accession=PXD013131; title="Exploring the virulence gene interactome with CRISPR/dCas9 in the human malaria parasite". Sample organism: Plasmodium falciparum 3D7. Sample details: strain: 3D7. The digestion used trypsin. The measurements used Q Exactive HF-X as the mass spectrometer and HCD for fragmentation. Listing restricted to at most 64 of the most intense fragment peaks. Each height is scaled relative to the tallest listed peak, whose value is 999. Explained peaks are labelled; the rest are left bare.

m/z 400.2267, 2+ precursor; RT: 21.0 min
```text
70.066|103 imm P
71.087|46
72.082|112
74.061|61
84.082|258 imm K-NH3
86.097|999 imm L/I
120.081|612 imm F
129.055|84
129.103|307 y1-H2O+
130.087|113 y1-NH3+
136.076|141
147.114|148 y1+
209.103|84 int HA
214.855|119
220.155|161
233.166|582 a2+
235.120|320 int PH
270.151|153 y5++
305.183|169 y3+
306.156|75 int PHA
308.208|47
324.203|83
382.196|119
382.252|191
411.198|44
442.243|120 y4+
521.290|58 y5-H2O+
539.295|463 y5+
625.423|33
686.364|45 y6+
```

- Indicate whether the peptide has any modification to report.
  None to report.

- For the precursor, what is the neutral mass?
  798.439 Da, obtained as 2 × (m/z − 1.00728).

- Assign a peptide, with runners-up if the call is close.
  IFPHASK
Assignment confidence: firm, 98%

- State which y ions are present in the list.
  y1, y3, y4, y5 and y6.

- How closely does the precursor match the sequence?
  We calculate m/z 400.2267, so the error is 0.0 ppm.

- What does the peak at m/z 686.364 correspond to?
  That peak, m/z 686.364, is y6+: the last 6 residues (FPHASK), charge 1+.